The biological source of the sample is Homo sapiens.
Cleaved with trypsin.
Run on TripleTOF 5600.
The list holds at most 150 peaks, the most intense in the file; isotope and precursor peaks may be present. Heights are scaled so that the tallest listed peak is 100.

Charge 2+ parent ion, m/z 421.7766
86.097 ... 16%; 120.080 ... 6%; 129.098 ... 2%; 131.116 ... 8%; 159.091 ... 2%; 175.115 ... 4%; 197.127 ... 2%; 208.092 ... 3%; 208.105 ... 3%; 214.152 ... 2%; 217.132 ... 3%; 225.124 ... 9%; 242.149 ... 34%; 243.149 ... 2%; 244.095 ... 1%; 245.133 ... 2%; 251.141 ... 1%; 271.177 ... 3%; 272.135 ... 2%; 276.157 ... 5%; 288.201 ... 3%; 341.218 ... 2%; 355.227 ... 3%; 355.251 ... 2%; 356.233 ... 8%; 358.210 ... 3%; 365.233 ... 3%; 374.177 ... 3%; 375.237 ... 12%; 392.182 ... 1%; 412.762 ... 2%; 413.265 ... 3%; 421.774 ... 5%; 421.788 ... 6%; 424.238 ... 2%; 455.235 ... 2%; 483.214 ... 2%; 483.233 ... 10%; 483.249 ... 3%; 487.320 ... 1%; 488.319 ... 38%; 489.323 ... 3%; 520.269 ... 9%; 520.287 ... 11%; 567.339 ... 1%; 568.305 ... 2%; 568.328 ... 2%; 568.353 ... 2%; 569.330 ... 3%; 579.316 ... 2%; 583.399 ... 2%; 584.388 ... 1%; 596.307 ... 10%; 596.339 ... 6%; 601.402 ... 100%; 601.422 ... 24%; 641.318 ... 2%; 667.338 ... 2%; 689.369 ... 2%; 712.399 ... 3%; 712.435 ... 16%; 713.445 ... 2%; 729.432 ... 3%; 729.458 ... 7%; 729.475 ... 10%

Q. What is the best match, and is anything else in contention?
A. LQILSLR, very high, 99%

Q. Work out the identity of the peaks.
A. 86.097: imm. L/I, 175.115: y1, 214.152: a2, 225.124: b2-NH3, 242.149: b2, 271.177: y2-NH3, 288.201: y2, 355.227: b3, 356.233: y6-H2O++, 358.210: y3-NH3, 365.233: y6++, 375.237: y3, 412.762: precursor-H2O++, 413.265: precursor-NH3++, 421.774: precursor++, 488.319: y4, 489.323: y4 iso1, 583.399: y5-H2O, 601.402: y5, 712.435: y6-NH3, 713.445: y6-NH3 iso1, 729.458: y6

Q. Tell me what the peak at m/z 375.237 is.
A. m/z 375.237 = y3; the last 3 residues (SLR), charge 1+.

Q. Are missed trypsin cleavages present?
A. Missed sites: 0.

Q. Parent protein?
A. Ras suppressor protein 1 (RSU1, Q15404), residues 159 to 165.

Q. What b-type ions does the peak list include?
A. b2 and b3.